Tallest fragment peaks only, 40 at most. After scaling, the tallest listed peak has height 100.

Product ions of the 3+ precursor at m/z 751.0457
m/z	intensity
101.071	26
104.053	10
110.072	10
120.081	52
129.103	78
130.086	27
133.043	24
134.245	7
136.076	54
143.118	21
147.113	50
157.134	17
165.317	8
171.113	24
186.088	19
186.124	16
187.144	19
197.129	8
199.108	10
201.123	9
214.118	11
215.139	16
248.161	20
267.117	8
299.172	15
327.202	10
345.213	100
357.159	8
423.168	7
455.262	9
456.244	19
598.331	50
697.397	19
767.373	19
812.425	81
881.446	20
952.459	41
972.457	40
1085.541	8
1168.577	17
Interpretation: ALRAADVDC(cam)LTLGQYMQPTK
Confidence in the match: 0.99
Calculated monoisotopic mass: 2250.1137 Da | Precursor error: +0.7 ppm | Explained intensity: 86% | Bond coverage: 10 of 19 | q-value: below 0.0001 | Protein match: Lipoyl synthase, mitochondrial (Lias, Q99M04) | Observed mass: 2250.115 Da
Fragment ions: 101.071 = imm(Q); 104.053 = imm(M); 129.103 = y1-H2O+; 130.086 = y1-NH3+; 133.043 = imm(C(cam)); 136.076 = imm(Y); 143.118 = int. LG-CO; 147.113 = y1+; 157.134 = a2+; 171.113 = int. LG; 186.088 = int. GQ; 187.144 = int. LT-CO; 197.129 = int. LT-H2O; 199.108 = int. PT; 215.139 = int. LT; 248.161 = y2+; 299.172 = int. LGQ; 327.202 = y3-H2O+; 345.213 = y3+; 357.159 = int. MQP; 423.168 = int. QYM; 455.262 = y4-H2O+; 456.244 = y4-NH3+; 598.331 = b6+; 697.397 = b7+; 767.373 = y6+; 812.425 = b8+; 952.459 = y8+; 972.457 = b9+; 1085.541 = b10+; 1168.577 = b11-H2O+

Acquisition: Sample origin: Mus musculus. Recorded for this sample: fraction: SAX fraction pH 3. Protein digestion was performed with trypsin. The fragments were produced by HCD.